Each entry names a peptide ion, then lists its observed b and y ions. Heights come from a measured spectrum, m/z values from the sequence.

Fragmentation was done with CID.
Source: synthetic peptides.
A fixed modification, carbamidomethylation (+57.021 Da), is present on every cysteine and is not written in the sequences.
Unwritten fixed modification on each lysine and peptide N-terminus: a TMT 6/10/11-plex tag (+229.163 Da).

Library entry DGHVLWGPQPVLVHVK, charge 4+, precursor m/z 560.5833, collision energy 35
270.142 [12] <b3++>, 306.705 [4] <y3++>, 319.677 [36] <b4++>, 345.197 [5] <b1>, 356.239 [2] <y4++>, 376.276 [48] <y1>
402.219 [2] <b2>, 412.781 [1] <y5++>, 415.934 [14] <y9+++>, 434.941 [3] <y10+++>, 462.316 [1] <y6++>, 469.258 [14] <b6++>
475.344 [11] <y2>, 496.968 [14] <y11+++>, 497.769 [38] <b7++>, 510.842 [30] <y7++>, 534.662 [8] <y12+++>, 539.278 [30] <b3>
546.295 [12] <b8++>, 574.871 [2] <y8++>, 588.996 [7] <b14+++>, 610.325 [16] <b9++>, 612.403 [12] <y3>, 613.372 [6] <y14+++>
622.019 [6] <b15+++>, 623.398 [55] <y9++>, 632.379 [4] <y15+++>, 638.346 [13] <b4>, 651.908 [82] <y10++>, 658.851 [2] <b10++>
708.385 [5] <b11++>, 711.471 [5] <y4>, 744.948 [100] <y11++>, 751.430 [15] <b5>, 764.927 [9] <b12++>, 801.490 [20] <y12++>
814.462 [3] <b13++>, 824.556 [2] <y5>, 851.024 [1] <y13++>, 937.509 [3] <b6>, 994.531 [3] <b7>, 1020.677 [4] <y7>

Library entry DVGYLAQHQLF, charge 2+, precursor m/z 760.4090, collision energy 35
345.197 [4] <b1>, 407.229 [1] <y3>, 444.266 [1] <b2>, 501.287 [1] <b3>, 544.288 [5] <y4>, 557.298 [17] <b8++>
621.327 [100] <b9++>, 664.350 [9] <b4>, 672.346 [1] <y5>, 677.869 [37] <b10++>, 743.383 [4] <y6>, 777.434 [8] <b5>
848.472 [11] <b6>, 856.468 [2] <y7>, 976.530 [26] <b7>, 1113.589 [8] <b8>, 1175.621 [2] <y10>

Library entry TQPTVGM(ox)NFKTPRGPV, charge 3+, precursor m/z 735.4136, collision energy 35
459.276 [67] <b2>, 525.314 [33] <y5>, 789.939 [33] <b10++>, 873.482 [100] <y14++>, 983.620 [33] <y7>

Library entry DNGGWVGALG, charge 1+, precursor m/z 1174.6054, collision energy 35
345.197 [2] <b1>, 459.240 [6] <b2>, 516.262 [6] <b3>, 573.283 [18] <b4>, 759.362 [75] <b5>, 830.416 [15] <y9>
858.431 [79] <b6>, 915.452 [43] <b7>, 986.489 [100] <b8>, 1099.573 [92] <b9>

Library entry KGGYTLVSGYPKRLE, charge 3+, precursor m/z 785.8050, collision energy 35
417.246 [3] <y3>, 432.771 [10] <b4++>, 436.282 [7] <y5++>, 483.295 [62] <b5++>, 517.813 [14] <y6++>, 539.837 [66] <b6++>
546.324 [10] <y7++>, 587.428 [17] <b1>, 589.840 [76] <y8++>, 632.887 [24] <b8++>, 639.374 [17] <y9++>, 644.450 [7] <b2>
661.398 [34] <b9++>, 695.916 [17] <y10++>, 701.471 [3] <b3>, 742.929 [100] <b10++>, 746.440 [14] <y11++>, 774.503 [17] <y4>
827.972 [3] <y12++>, 856.483 [7] <y13++>, 864.534 [7] <b4>, 871.556 [38] <y5>, 884.993 [48] <y14++>, 965.582 [7] <b5>
970.085 [17] <b12++>, 1034.620 [17] <y6>, 1078.666 [24] <b6>, 1091.641 [69] <y7>, 1104.677 [3] <b14++>, 1177.734 [14] <b7>
1178.673 [45] <y8>, 1277.741 [14] <y9>, 1321.788 [3] <b9>, 1390.826 [3] <y10>, 1484.851 [7] <b10>

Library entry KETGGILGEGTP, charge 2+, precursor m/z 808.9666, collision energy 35
522.826 [8] <b6++>, 579.368 [14] <b7++>, 587.428 [2] <b1>, 607.879 [11] <b8++>, 672.400 [31] <b9++>, 700.911 [38] <b10++>
716.471 [3] <b2>, 743.393 [12] <y8>, 751.435 [100] <b11++>, 800.415 [4] <y9>, 874.540 [1] <b4>, 931.561 [2] <b5>
1044.645 [8] <b6>, 1157.729 [7] <b7>, 1214.751 [2] <b8>, 1343.793 [2] <b9>, 1400.815 [1] <b10>